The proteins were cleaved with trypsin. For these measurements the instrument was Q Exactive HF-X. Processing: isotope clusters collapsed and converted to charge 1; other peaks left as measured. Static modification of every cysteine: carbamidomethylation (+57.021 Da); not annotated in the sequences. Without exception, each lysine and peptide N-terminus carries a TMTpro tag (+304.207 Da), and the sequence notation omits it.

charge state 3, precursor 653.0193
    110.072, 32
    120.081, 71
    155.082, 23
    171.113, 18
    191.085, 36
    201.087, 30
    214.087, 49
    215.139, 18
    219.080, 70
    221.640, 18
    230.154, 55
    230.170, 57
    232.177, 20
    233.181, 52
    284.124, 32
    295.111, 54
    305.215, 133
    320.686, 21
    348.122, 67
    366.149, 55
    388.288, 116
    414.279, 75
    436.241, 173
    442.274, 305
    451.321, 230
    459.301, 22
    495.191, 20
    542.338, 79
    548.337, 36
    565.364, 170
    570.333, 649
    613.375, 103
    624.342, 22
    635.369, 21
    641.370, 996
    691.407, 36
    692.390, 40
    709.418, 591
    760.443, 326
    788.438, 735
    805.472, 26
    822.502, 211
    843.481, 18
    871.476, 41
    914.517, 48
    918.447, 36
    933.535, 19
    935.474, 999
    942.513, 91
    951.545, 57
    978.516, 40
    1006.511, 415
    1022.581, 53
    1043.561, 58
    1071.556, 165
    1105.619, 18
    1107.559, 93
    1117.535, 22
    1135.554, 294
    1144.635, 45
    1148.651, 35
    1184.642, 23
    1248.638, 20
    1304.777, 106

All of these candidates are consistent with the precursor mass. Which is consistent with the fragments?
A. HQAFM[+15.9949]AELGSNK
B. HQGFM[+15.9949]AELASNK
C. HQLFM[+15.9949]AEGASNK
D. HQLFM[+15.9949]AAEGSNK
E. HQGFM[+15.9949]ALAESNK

A. Matched fragment ions of the b and y series: 15 for A, 5 for B, 5 for C, 7 for D and 5 for E.

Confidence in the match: 0.99
Marked peaks: 110.072 immonium H, 120.081 immonium F, 171.113 internal-LG, 191.085 internal-M[+15.9949]A-CO, 201.087 internal-AE, 219.080 internal-M[+15.9949]A, 221.640 b1^2, 295.111 internal-FM[+15.9949], 305.215 cleaved tag, 348.122 internal-M[+15.9949]AE, 366.149 internal-AFM[+15.9949], 414.279 a1, 442.274 b1, 451.321 y1, 495.191 internal-FM[+15.9949]AE, 542.338 a2, 548.337 y2-NH3, 565.364 y2, 570.333 b2, 613.375 a3, 624.342 b3-NH3, 635.369 y3-NH3, 641.370 b3, 691.407 y4-H2O, 692.390 y4-NH3, 709.418 y4, 760.443 a4, 788.438 b4, 805.472 y5-NH3, 822.502 y5, 871.476 b5-CH4SO, 918.447 b5-NH3, 933.535 y6-H2O, 935.474 b5, 942.513 b6-CH4SO, 951.545 y6, 978.516 a6, 1006.511 b6, 1022.581 y7, 1071.556 b7-CH4SO, 1105.619 y8-CH4SO, 1107.559 a7, 1117.535 b7-H2O, 1135.554 b7, 1184.642 b8-CH4SO, 1248.638 b8